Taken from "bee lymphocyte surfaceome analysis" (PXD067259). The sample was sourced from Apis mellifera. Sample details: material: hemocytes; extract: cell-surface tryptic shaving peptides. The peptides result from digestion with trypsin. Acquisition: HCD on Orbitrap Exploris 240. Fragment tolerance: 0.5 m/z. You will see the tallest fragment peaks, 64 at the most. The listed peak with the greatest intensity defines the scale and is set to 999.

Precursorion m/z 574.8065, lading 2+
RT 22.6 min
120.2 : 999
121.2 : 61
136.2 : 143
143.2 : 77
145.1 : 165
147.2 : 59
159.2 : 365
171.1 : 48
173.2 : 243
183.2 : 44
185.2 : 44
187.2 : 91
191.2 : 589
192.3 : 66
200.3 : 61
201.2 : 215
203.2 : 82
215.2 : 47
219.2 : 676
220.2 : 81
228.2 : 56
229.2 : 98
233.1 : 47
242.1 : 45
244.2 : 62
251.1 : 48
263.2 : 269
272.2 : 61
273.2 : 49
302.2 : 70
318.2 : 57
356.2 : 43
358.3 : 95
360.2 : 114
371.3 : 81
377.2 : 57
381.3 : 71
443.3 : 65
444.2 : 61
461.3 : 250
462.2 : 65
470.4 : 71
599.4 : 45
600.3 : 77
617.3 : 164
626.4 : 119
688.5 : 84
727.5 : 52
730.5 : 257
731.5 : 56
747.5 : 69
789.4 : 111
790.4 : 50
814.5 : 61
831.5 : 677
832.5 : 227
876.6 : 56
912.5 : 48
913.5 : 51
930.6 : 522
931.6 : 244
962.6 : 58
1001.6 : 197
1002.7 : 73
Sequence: FAVTLRPGSNS, 99%
Molecular formula: C50H81N15O16
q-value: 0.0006
From protein: Hexamerin 70c (Hex70c, A0A8U1C2Y4)
Precursor neutral mass: 1147.598 Da
Order not shown by the fragments: P7-S9, N10-S11
Fragment annotation: 831.5 y8, 219.2 b2, 191.2 a2, 930.6 y9, 730.5 y7, 461.3 y5, 931.6 y9 isotope, 832.5 y8 isotope, 201.2 b2-18, 1001.6 y10, 617.3 y6, 688.5 b6, 203.2 y2-17, 220.2 y2, 600.3 y6-17, 1002.7 y10 isotope, 462.2 y5 isotope, 443.3 y5-18, 318.2 b3, 731.5 y7 isotope, 913.5 y9-17, 599.4 y6-18